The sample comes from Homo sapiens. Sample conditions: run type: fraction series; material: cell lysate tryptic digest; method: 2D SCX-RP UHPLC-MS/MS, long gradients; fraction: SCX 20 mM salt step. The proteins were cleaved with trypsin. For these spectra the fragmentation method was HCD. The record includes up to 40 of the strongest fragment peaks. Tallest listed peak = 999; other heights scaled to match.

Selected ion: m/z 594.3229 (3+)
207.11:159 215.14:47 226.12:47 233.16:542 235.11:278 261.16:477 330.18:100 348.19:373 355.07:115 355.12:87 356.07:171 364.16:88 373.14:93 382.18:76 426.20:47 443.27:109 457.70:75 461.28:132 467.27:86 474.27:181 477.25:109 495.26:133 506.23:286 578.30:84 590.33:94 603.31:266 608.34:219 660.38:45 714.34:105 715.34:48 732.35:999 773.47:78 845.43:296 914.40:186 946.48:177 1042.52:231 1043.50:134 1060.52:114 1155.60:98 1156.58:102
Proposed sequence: IFSFLLNTLQ[+0.9840]ENVNK, 99%
Modifications: deamidation on Q10
Monoisotopic mass: 1779.9407 Da
Error: +3.5 ppm
Explained intensity: 83%
Protein match: Exportin-5 (XPO5, Q9HAV4)
Location: 189-203
Protein's organism: Homo sapiens
Neutral mass: 1779.947 Da
Order not shown by the fragments: I1-F2, N12-K15
Labelled peaks:
y4+	474.27
y5+	603.31
y6+	732.35
y7+	845.43
y8+	946.48
y9+	1060.52
b2+	261.16
b3+	348.19
b4+	495.26
b5+	608.34
y6-H2O+	714.34
y9-H2O+	1042.52
y9-NH3+	1043.50
y10-H2O+	1155.60
y10-NH3+	1156.58
y10-H2O++	578.30
b3-H2O+	330.18
b4-H2O+	477.25
b5-H2O+	590.33
a2+	233.16
a4+	467.27
internal FS-CO	207.11
internal TL	215.14
internal FS	235.11
internal Q[+0.9840]EN-H2O	355.12
internal FSF-H2O	364.16
internal Q[+0.9840]EN	373.14
internal FSF	382.18
internal SFLL	461.28